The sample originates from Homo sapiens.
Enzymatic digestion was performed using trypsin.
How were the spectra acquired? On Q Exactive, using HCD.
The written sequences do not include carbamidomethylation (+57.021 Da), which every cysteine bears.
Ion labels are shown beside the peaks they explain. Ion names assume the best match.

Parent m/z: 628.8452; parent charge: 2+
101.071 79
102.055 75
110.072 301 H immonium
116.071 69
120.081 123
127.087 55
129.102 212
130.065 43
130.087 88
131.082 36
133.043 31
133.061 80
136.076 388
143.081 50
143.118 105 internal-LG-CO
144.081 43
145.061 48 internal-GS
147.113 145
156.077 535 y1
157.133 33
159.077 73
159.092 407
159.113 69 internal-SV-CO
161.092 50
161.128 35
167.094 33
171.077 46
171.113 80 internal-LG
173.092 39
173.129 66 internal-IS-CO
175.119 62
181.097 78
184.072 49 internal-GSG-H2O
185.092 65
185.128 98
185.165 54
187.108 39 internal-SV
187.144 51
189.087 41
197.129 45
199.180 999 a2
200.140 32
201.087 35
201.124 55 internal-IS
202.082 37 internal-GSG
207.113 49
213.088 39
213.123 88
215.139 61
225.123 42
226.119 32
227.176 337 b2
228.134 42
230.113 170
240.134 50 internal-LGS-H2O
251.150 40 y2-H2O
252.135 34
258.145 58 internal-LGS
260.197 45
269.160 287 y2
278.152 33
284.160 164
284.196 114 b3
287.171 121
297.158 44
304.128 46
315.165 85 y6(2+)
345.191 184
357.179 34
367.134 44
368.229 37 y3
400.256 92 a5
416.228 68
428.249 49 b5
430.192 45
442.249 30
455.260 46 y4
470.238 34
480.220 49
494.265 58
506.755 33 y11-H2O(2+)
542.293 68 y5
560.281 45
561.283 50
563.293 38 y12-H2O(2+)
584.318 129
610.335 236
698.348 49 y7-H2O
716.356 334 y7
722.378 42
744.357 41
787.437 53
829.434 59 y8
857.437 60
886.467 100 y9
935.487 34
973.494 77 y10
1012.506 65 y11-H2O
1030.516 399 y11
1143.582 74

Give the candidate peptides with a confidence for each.
ILGSGISSSSVLH (confident, 99%)

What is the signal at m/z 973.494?
m/z 973.494 is assigned as y10, that is, the last 10 residues (SGISSSSVLH), charge 1+.

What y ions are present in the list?
y1, y2, y3, y4, y5, y6, y7, y8, y9, y10 and y11.

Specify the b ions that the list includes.
b2, b3 and b5.